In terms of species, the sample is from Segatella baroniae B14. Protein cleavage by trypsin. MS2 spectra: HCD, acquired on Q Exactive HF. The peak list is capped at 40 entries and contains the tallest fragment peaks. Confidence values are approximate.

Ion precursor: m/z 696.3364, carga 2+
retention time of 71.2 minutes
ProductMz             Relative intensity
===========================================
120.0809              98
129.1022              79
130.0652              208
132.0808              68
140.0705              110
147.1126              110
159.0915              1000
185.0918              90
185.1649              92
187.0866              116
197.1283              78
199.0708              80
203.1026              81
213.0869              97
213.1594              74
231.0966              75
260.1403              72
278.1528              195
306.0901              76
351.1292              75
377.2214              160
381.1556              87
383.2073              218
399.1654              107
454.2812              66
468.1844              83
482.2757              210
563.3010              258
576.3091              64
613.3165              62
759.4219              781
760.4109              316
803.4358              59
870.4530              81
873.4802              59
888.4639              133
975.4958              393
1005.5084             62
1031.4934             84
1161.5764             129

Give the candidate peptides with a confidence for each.
ETWSEPVWVMK
Reliability: secure
Alternatives: none

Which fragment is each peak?
- y1, 147.1126
- y2, 278.1528
- y3, 377.2214
- y4, 563.3010
- y6, 759.4219
- y7, 888.4639
- y8, 975.4958
- y9, 1161.5764
- b2, 231.0966
- y1-H2O, 129.1022
- y2-H2O, 260.1403
- y7-H2O, 870.4530
- b2-H2O, 213.0869
- b3-H2O, 399.1654
- a2, 203.1026
- int. PV, 197.1283
- int. PVW, 383.2073
- int. PVWV, 482.2757
- int. PVWVM, 613.3165
- imm W, 159.0915

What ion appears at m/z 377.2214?
mz=377.2214; ion=y3; description=the last 3 residues (VMK), charge 1+

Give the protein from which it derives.
Xylan 1,4-beta-xylosidase (PBR_1276, D8DTM5), residues 145 to 155.

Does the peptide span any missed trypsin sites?
The peptide contains none.